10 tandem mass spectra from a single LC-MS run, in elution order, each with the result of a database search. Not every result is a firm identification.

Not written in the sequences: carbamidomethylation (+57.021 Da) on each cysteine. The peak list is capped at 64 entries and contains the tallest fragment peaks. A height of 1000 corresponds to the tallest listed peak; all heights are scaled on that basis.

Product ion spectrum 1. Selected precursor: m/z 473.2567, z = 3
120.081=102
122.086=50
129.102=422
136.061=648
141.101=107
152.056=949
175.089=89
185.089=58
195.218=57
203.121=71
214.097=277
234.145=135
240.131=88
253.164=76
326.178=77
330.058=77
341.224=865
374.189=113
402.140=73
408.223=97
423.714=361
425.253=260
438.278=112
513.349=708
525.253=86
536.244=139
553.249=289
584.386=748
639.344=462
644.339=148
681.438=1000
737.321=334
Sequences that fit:
  KQS[Phospho]VVDPALRPK (good, 90%)
Modifications: phosphorylation on S3; Backbone bonds with an ion: 3 of 11; From protein: Katanin-interacting protein (KATNIP, O60303)
Assignments: 513.349 -> y_4; 584.386 -> y_5; 681.438 -> y_6; 341.224 -> y_6++; 737.321 -> b_6; 129.102 -> y_1-H2O; 240.131 -> b_2-NH3; 120.081 -> b_2-H2O++; 326.178 -> b_3-H3PO4; 425.253 -> b_4-H3PO4; 639.344 -> b_6-H3PO4; 438.278 -> int PALR

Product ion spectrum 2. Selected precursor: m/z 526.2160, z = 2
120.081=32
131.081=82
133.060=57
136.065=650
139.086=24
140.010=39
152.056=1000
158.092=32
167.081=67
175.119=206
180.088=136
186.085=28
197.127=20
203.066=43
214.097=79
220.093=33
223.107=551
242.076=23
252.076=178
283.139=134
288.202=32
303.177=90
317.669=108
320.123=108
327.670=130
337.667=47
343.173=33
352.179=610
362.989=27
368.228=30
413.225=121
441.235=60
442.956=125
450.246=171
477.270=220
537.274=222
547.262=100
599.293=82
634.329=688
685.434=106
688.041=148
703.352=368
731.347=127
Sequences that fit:
  SYS[Phospho]PSFQR (firm, 99%)
Modifications: phosphorylation on S3; Backbone bonds with an ion: 5 of 7; From protein: Rho GTPase-activating protein 23 (ARHGAP23, Q9P227)
Assignments: 175.119 -> y_1; 303.177 -> y_2; 450.246 -> y_3; 537.274 -> y_4; 634.329 -> y_5; 317.669 -> y_5++; 158.092 -> y_1-NH3; 703.352 -> y_6-H3PO4; 352.179 -> y_6-H3PO4++; 320.123 -> b_3-H3PO4; 223.107 -> a_2; 120.081 -> imm. F

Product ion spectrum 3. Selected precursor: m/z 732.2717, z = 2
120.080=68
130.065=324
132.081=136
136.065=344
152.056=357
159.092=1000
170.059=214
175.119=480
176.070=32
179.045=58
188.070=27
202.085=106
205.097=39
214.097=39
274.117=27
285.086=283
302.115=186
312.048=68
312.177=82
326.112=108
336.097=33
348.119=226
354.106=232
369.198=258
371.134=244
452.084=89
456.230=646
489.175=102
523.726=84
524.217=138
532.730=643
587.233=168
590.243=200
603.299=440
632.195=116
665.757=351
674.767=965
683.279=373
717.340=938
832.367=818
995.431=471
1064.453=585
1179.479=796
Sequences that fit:
  WDS[Phospho]YDNFSGHR (firm, 99%)
Modifications: phosphorylation on S3; Backbone bonds with an ion: 9 of 10; From protein: Tensin-1 (TNS1, Q9HBL0)
Assignments: 175.119 -> y_1; 312.177 -> y_2; 369.198 -> y_3; 456.230 -> y_4; 603.299 -> y_5; 717.340 -> y_6; 832.367 -> y_7; 995.431 -> y_8; 302.115 -> b_2; 1064.453 -> y_9-H3PO4; 532.730 -> y_9-H3PO4++; 1179.479 -> y_10-H3PO4; 590.243 -> y_10-H3PO4++; 371.134 -> b_3-H3PO4; 274.117 -> a_2; 683.279 -> precursor-H3PO4++; 120.080 -> imm. F; 159.092 -> imm. W

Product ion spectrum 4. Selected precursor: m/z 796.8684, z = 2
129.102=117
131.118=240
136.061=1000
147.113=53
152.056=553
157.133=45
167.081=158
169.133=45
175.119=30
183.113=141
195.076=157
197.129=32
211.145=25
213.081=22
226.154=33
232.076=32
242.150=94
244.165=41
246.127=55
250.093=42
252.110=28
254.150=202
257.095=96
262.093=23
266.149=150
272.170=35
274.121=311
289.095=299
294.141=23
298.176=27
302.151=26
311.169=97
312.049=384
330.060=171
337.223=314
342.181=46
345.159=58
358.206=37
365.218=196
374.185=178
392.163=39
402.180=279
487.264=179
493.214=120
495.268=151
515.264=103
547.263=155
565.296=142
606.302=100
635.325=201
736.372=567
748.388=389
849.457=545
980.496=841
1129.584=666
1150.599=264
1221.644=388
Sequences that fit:
  LCAGIMITAS[Phospho]HNPK (good, 85%)
  LCAGIMIT[Phospho]ASHNPK (speculative, 15%)
Same sequence; the site is what is uncertain.
Modifications: phosphorylation on S10; Backbone bonds with an ion: 8 of 13; From protein: Phosphopentomutase (PGM2, Q96G03)
Assignments (top candidate): 147.113 -> y_1; 244.165 -> y_2; 358.206 -> y_3; 495.268 -> y_4; 274.121 -> b_2; 345.159 -> b_3; 402.180 -> b_4; 515.264 -> b_5; 129.102 -> y_1-H2O; 226.154 -> y_2-H2O; 635.325 -> y_6-H3PO4; 736.372 -> y_7-H3PO4; 849.457 -> y_8-H3PO4; 980.496 -> y_9-H3PO4; 1150.599 -> y_11-H3PO4; 1221.644 -> y_12-H3PO4; 246.127 -> a_2; 374.185 -> a_4; 242.150 -> int AGI; 289.095 -> int CAG; 302.151 -> int GIM

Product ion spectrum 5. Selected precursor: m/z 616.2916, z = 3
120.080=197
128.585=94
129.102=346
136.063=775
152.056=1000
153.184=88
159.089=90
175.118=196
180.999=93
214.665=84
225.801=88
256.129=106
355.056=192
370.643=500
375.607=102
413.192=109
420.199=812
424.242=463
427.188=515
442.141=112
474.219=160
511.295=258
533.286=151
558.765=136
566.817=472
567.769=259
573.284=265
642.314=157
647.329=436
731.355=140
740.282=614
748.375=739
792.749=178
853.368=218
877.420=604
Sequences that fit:
  [Gln->pyro-Glu]-QRHS[Phospho]VSIVETNLGMGR (good, 90%)
  [Gln->pyro-Glu]-QRHSVS[Phospho]IVETNLGMGR (speculative, 10%)
Same sequence; the site is what is uncertain.
Modifications: cyclisation to pyroglutamate on the N-terminus and phosphorylation on S4; Backbone bonds with an ion: 6 of 15; From protein: Rap guanine nucleotide exchange factor 2 (RAPGEF2, Q9Y4G8)
Assignments (top candidate): 175.118 -> y_1; 420.199 -> y_4; 533.286 -> y_5; 647.329 -> y_6; 748.375 -> y_7; 877.420 -> y_8; 731.355 -> y_7-NH3; 474.219 -> b_4-H3PO4; 573.284 -> b_5-H3PO4; 740.282 -> b_6-H2O; 370.643 -> b_6-H2O++; 853.368 -> b_7-H2O; 427.188 -> b_7-H2O++

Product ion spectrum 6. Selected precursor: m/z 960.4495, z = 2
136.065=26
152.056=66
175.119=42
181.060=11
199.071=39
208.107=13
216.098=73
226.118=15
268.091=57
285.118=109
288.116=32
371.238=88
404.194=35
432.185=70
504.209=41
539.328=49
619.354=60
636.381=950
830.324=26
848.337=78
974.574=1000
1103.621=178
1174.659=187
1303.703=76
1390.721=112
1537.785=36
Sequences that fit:
  SQS[Phospho]FSEAEPQLPPAPVR (good, 95%)
Modifications: phosphorylation on S3; Backbone bonds with an ion: 11 of 16; From protein: Tensin-1 (TNS1, Q9HBL0)
Assignments: 175.119 -> y_1; 371.238 -> y_3; 539.328 -> y_5; 636.381 -> y_6; 974.574 -> y_9; 1103.621 -> y_10; 1174.659 -> y_11; 1303.703 -> y_12; 1390.721 -> y_13; 1537.785 -> y_14; 216.098 -> b_2; 619.354 -> y_6-NH3; 199.071 -> b_2-NH3; 285.118 -> b_3-H3PO4; 432.185 -> b_4-H3PO4; 848.337 -> b_8-H3PO4; 226.118 -> int PQ; 288.116 -> int SEA

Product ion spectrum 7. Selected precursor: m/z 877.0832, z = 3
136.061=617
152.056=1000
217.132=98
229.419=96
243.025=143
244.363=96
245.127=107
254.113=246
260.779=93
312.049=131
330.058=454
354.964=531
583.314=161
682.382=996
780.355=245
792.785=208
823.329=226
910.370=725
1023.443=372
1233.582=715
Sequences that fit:
  KGVS[Phospho]ASAVPFTPSSPLLSCSQEGSR (tentative, 50%)
  KGVSAS[Phospho]AVPFTPSSPLLSCSQEGSR (tentative, 40%)
Same sequence; the site is what is uncertain.
From protein: ARF GTPase-activating protein GIT1 (GIT1, Q9Y2X7)
Assignments (top candidate): 823.329 -> y_7; 910.370 -> y_8; 1023.443 -> y_9; 1233.582 -> y_11; 780.355 -> b_8; 245.127 -> y_2-NH3; 583.314 -> b_7-H3PO4; 682.382 -> b_8-H3PO4

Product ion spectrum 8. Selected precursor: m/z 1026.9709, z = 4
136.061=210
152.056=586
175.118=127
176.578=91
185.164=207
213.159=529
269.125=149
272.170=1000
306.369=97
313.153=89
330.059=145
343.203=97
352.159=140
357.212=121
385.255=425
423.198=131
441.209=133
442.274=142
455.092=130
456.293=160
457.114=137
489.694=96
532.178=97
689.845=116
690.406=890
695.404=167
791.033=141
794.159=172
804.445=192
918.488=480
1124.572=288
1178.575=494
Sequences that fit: no confident match

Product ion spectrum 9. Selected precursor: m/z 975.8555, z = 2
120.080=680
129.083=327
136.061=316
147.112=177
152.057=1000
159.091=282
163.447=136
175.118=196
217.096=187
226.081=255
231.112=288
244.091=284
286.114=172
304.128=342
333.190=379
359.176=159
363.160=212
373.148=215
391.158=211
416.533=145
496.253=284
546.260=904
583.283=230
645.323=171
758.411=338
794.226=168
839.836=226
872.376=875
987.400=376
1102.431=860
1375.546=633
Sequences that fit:
  SSS[Phospho]FSSWDDSSDSYWK (tentative, 60%)
  SSSFS[Phospho]SWDDSSDSYWK (speculative, 20%)
  SS[Phospho]SFSSWDDSSDSYWK (speculative, 10%)
  S[Phospho]SSFSSWDDSSDSYWK (speculative, 5%)
Same sequence; the site is what is uncertain.
From protein: ADP-ribosylation factor GTPase-activating protein 3 (ARFGAP3, Q9NP61)
Assignments (top candidate): 147.112 -> y_1; 333.190 -> y_2; 496.253 -> y_3; 583.283 -> y_4; 872.376 -> y_7; 987.400 -> y_8; 1102.431 -> y_9; 1375.546 -> y_11; 839.836 -> y_14-H3PO4++; 244.091 -> b_3-H3PO4; 391.158 -> b_4-H3PO4; 120.080 -> imm. F; 159.091 -> imm. W

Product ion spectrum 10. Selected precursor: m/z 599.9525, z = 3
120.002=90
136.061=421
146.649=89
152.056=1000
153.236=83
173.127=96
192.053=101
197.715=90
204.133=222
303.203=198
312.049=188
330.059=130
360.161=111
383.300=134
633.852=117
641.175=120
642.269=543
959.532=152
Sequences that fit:
  S[Phospho]ATDADVVNSGWLVVGK (fair, 70%)
  SAT[Phospho]DADVVNSGWLVVGK (speculative, 20%)
Same sequence; the site is what is uncertain.
From protein: Golgi-specific brefeldin A-resistance guanine nucleotide exchange factor 1 (GBF1, Q92538)
Assignments (top candidate): 204.133 -> y_2; 303.203 -> y_3; 959.532 -> y_9; 641.175 -> b_6; 642.269 -> b_7-H3PO4

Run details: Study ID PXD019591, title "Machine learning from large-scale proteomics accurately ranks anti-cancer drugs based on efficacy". Sample: Homo sapiens. The sample: material: cancer cell line. Peptides were produced with trypsin as the protease. Tandem mass spectra were obtained on Q Exactive Plus.